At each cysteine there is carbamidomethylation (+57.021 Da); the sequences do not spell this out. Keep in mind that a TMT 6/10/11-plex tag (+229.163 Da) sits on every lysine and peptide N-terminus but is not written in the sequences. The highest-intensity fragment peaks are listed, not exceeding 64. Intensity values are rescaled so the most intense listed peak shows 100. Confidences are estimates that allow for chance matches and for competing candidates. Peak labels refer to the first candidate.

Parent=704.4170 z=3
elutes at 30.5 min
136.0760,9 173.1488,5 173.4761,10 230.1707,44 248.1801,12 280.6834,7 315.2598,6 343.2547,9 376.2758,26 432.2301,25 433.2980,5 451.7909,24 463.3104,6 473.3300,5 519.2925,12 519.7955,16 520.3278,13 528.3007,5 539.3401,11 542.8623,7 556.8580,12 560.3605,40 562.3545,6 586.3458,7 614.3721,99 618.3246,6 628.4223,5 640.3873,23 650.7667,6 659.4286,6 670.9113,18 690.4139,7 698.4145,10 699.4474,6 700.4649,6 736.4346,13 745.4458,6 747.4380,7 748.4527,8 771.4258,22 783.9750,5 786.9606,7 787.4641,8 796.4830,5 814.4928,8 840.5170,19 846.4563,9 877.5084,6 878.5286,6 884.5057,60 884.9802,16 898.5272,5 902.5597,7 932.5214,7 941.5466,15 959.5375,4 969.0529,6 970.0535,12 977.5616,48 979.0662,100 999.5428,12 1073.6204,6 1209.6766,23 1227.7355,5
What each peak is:
376.28  y(1)+
539.34  y(2)+
640.39  y(3)+
771.43  y(4)+
884.51  y(5)+
999.54  y(6)+
1209.68  y(8)+
783.98  y(9)++
840.52  y(10)++
432.23  b(2)+
451.79  b(4)++
556.86  b(6)++
1227.74  b(7)+
614.37  b(7)++
670.91  b(8)++
736.43  b(9)++
786.96  b(10)++
698.41  prec-H2O+++
136.08  imm. Y
230.17  intact tag
787.46  b(10)++ isotope
First choice: SDLKPLDIMTYK (confidence 99%)
Precursor mass error: -1.2 ppm
Intensity explained: 49%
Bond coverage: 9 of 11
Source protein: dihydroxy-acid dehydratase (CHLRE_03g206600v5, A8IX80)
Measured neutral mass: 2110.229 Da
Stretches of unproven order: S1-D2, P5-L6

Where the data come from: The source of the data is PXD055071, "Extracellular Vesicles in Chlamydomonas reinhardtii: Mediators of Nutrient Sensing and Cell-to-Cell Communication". The sample under study is from Chlamydomonas reinhardtii. The sample: material: extracellular vesicles from culture medium. Enzymatic digestion was performed using trypsin. The spectra come from Orbitrap Fusion, and fragmentation was by HCD.